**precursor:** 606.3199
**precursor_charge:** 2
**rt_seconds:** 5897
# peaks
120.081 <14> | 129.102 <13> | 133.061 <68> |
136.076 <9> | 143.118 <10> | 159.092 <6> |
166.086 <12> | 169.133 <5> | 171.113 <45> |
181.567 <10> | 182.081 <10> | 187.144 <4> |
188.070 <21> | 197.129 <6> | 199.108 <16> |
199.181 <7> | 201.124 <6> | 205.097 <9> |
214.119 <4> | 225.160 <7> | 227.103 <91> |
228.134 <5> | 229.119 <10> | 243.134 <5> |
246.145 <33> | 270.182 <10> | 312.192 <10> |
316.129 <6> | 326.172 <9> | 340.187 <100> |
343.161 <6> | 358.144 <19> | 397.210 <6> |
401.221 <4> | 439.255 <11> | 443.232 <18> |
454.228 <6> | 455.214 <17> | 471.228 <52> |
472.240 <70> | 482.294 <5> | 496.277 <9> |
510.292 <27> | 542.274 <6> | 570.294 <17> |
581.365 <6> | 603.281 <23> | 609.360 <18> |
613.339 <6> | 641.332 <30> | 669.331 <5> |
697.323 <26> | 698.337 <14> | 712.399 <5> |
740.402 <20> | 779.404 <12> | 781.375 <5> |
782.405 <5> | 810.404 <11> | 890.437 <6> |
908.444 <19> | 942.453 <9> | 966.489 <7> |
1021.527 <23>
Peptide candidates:
  VAVPEIMPELN (confidence 99%)
Modified residues: none | Precursor error: -1.2 ppm | Cleavages seen: 7 of 10 | Protein match: Large ribosomal subunit protein uL1m (MRPL1, Q9BYD6) | Position in protein: 198-208 | Taxon: Homo sapiens | Neutral mass: 1210.625 Da | Peptide ends: one end was not made by the enzyme | Order not shown by the fragments: V1-A2, P4-E5, P8-E9
Identified fragments: y(1) 133.061; y(2) 246.145; y(4) 472.240; y(5) 603.281; y(8) 942.453; b(2) 171.113; b(3) 270.182; b(5) 496.277; b(6) 609.360; b(7) 740.402; b(9) 966.489; y(2)-H2O 228.134; y(2)-NH3 229.119; y(4)-H2O 454.228; y(4)-NH3 455.214; a(2) 143.118; a(6) 581.365; internal VPE 326.172; internal PEI 340.187; internal MPE 358.144; internal AVPE 397.210; internal VPEI 439.255; internal PEIM 471.228; internal PEIMPE 697.323

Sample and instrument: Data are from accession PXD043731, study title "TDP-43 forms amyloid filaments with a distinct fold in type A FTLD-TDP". Sample source (organism): Homo sapiens. Protease: chymotrypsin. Spectra from Orbitrap Eclipse, fragmentation method HCD.